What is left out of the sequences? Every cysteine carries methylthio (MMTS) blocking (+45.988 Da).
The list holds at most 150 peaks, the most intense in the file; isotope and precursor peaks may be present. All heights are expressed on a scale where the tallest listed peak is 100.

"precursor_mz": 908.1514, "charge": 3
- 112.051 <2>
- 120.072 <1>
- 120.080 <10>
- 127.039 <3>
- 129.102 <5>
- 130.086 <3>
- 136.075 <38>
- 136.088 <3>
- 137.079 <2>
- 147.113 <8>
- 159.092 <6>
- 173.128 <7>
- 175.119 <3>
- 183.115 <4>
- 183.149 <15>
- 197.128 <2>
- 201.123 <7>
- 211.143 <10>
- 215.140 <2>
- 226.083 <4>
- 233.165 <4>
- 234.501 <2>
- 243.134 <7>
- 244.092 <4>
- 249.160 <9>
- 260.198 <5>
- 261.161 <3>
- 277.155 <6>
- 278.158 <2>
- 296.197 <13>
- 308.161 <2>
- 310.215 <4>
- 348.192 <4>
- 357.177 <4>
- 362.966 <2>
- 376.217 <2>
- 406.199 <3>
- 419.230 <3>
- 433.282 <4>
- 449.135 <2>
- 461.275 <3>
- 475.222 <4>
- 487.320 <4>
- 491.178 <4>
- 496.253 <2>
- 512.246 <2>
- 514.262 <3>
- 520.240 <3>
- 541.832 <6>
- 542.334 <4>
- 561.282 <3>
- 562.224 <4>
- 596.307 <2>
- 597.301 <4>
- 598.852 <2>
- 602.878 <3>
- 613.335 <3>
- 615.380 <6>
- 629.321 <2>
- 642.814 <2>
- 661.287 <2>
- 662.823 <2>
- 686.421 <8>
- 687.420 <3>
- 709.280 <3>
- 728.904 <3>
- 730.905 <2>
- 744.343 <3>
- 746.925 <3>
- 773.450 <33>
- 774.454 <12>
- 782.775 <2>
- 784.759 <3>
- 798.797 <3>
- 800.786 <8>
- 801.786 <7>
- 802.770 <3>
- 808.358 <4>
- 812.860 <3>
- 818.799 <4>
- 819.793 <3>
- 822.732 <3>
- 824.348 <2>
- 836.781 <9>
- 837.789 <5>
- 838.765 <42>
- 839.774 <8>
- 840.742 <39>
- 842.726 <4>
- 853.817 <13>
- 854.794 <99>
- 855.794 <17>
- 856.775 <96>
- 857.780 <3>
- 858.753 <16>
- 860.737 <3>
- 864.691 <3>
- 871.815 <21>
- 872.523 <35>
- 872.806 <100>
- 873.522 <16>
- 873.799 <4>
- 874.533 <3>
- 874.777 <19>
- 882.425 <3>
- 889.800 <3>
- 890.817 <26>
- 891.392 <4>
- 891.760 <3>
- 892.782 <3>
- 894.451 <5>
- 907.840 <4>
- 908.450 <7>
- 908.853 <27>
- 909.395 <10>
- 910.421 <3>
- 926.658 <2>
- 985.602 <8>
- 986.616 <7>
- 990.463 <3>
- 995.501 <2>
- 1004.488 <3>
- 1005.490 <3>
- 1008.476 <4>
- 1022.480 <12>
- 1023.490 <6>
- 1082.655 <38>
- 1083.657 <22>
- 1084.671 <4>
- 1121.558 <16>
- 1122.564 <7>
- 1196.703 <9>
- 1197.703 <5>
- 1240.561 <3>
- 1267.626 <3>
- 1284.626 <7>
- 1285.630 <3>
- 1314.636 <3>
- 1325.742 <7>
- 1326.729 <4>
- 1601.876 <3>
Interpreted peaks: 147.113: y1 +K; 260.198: y2 +L; 487.320: y4 +NL; 615.380: y5 +Q; 686.421: y6 +A; 773.450: y7 +S; 872.523: y8 +V; 985.602: y9 +I; 1082.655: y10 +P; 541.832: y10^2; 1196.703: y11 +N; 598.852: y11^2; 1325.742: y12 +E; 1601.876: y14 +YL; 201.123: b2 +LS; 461.275: b4 +LF; 1022.480: b9; 1121.558: b10 +V; 1284.626: b11 +Y; 129.102: y1-H2O; 130.086: y1-NH3; 183.115: b2-H2O; 296.197: b3-H2O; 629.321: b6-H2O; 744.343: b7-H2O; 891.392: b8-H2O; 1004.488: b9-H2O; 173.128: a2; 433.282: a4; 310.215: int PIV; 348.192: int SLF; 357.177: int LEN; 406.199: int YLE; 419.230: int SLFA; 449.135: int ADDM[Oxidation]; 475.222: int DM[Oxidation]IV; 491.178: int DDM[Oxidation]I; 520.240: int YLEN; 120.080: F immonium; 136.075: Y immonium; 137.079: Y immonium+i; 542.334: y10^2+i; 687.420: y6+i; 774.454: y7+i; 873.522: y8+i; 874.533: y8+2i; 1005.490: b9-H2O+i; 1023.490: b9+i; 1083.657: y10+i; 1122.564: b10+i; 1197.703: y11+i; 1285.630: b11+i
Potential peptides:
- LSLFADDM[Oxidation]IVYLENPIVSAQNLLK 99%
Mods: oxidation on M8
Molecular formula: C124H200N28O38S
Backbone bonds with an ion: 16 of 23
From protein: LINE-1 retrotransposable element ORF2 protein (O00370)
Residues: 697-720
Organism: Homo sapiens

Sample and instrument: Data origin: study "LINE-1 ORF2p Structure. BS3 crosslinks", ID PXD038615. The sample under study is from Homo sapiens. Purified recombinant human LINE-1 ORF2p was cross-linked with the reagent BS3 to obtain distance restraints for structural modelling. Full-length ORF2p was cross-linked at different BS3 amounts or times. The sample: material: purified full-length ORF2p protein; treatment: BS3 cross-linker. The enzyme used for digestion was trypsin. Fragmentation: HCD; instrument: Orbitrap Exploris 480.